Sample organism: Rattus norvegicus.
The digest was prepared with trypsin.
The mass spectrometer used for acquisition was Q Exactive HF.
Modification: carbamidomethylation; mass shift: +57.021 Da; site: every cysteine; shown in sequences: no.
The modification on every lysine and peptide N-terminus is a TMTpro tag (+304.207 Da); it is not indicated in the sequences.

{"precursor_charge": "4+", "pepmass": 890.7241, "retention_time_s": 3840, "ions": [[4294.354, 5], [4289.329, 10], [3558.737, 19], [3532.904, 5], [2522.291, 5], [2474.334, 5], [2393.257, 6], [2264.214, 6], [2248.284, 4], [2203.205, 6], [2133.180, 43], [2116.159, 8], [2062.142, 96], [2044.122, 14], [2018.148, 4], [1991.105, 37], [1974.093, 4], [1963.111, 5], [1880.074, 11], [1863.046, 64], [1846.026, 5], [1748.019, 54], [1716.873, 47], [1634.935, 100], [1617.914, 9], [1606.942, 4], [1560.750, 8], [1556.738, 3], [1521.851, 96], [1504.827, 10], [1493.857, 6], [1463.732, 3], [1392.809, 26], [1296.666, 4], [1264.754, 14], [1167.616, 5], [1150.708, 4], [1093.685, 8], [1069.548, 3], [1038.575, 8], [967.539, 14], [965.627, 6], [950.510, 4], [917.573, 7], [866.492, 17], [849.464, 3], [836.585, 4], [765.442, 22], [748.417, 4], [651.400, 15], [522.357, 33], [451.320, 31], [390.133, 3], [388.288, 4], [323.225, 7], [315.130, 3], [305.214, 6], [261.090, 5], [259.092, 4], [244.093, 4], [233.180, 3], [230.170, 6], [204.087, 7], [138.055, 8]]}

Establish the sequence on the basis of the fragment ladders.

Since the precursor at m/z 890.7241 has charge 4+, its neutral mass is 3558.867 Da.

In the y series, reading runs from the C-terminus and begins at water plus a proton (19.018):
y1 451.320: +432.302 = K(+304.21)
y2 522.357: +71.037 = A
y3 651.400: +129.043 = E
y4 765.442: +114.042 = N
y5 866.492: +101.050 = T
y6 967.539: +101.047 = T
y7 1038.575: +71.036 = A
y8 1167.616: +129.041 = E
y9 1296.666: +129.050 = E
Between the last y ion and the whole peptide (MH+): 2263.21 = a gap, left open

b ladder as read from the N-terminus, with a proton (1.007) as the base:
b2 836.585: +835.578 = perhaps K(+304.21) + V, after taking off the terminal +304.21 (order unknown)
b3 965.627: +129.042 = E
b4 1093.685: +128.058 = Q
b5 1150.708: +57.023 = G
b6 1264.754: +114.046 = N
b7 1392.809: +128.055 = Q
b8 1521.851: +129.042 = E
b9 1634.935: +113.084 = L/I
b10 1748.019: +113.084 = L/I
b11 1863.046: +115.027 = D
b12 1991.105: +128.059 = Q
b13 2062.142: +71.037 = A
b14 2133.180: +71.038 = A
b15 2264.214: +131.034 = M
b16 2393.257: +129.043 = E
b17 2522.291: +129.034 = E

These singly charged ions give only part of the sequence: {835.578}EQGNQELLDQAAMEEATTNEAK. L = Leu or Ile.

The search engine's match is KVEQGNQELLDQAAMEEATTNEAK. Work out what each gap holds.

[TMTpro]-K[TMTpro]V accounts for the 835.578 gap (calc. 835.578).
Calculated mass 3558.866 Da; observed 3558.867 Da.

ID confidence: confident
Fragment matches:
y1 +K	451.320
y2 +A	522.357
y3 +E	651.400
y4 +N	765.442
y5 +T	866.492
y6 +T	967.539
y7 +A	1038.575
y8 +E	1167.616
y9 +E	1296.666
b2 +KV	836.585
b3 +E	965.627
b4 +Q	1093.685
b5 +G	1150.708
b6 +N	1264.754
b7 +Q	1392.809
b8 +E	1521.851
b9 +L	1634.935
b10 +L	1748.019
b11 +D	1863.046
b12 +Q	1991.105
b13 +A	2062.142
b14 +A	2133.180
b15 +M	2264.214
b16 +E	2393.257
b17 +E	2522.291
y4-NH3	748.417
y5-NH3	849.464
y6-NH3	950.510
b8-NH3	1504.827
b9-NH3	1617.914
b11-NH3	1846.026
b12-NH3	1974.093
b13-H2O	2044.122
b14-NH3	2116.159
a8	1493.857
a9	1606.942
a12	1963.111
int DQ	244.093
int EE	259.092
int ME	261.090
int EQG	315.130
int MEE	390.133
cleaved tag	305.214